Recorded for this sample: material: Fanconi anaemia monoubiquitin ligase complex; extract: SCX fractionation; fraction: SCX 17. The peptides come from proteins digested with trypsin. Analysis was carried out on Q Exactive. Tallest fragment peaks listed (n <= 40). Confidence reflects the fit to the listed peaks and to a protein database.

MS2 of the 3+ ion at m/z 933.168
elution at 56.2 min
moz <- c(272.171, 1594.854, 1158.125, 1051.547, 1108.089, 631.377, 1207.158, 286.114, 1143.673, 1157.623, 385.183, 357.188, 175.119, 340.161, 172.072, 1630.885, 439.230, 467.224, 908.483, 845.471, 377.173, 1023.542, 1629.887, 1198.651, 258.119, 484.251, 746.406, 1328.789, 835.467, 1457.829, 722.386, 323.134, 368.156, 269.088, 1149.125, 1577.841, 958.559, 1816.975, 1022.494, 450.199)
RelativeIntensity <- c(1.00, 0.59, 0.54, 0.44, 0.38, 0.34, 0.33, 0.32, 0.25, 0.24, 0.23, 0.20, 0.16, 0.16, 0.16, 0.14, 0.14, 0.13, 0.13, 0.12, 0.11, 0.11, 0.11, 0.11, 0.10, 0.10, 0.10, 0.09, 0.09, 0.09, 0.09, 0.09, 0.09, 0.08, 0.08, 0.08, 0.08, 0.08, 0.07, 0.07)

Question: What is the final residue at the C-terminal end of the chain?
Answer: Arginine (R)

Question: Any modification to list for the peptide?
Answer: No.

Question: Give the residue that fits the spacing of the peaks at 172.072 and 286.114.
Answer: The gap equals 114.042 and corresponds to asparagine (N), which has a residue mass of 114.043.

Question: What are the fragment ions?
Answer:
172.07  b2
175.12  y1
258.12  a3
269.09  b3-NH3
286.11  b3
357.19  a4
368.16  b4-NH3
385.18  b4
467.22  b5-NH3
484.25  b5
631.38  y5
746.41  y6
845.47  y7
908.48  y16++
958.56  y8
1051.55  y19++
1108.09  y20++
1143.67  y10
1157.62  y21++
1158.13  y21++ isotope
1198.65  y22-NH3++
1207.16  y22++
1328.79  y12
1457.83  y13
1629.89  y15
1630.89  y15 isotope

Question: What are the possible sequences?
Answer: GNNVVVLGTQWGDEGKGKIVDLLTER 99%

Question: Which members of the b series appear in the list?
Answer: b2, b3, b4 and b5.

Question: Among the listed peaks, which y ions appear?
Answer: y1, y5, y6, y7, y8, y10, y12, y13, y15, y16, y19, y20, y21 and y22.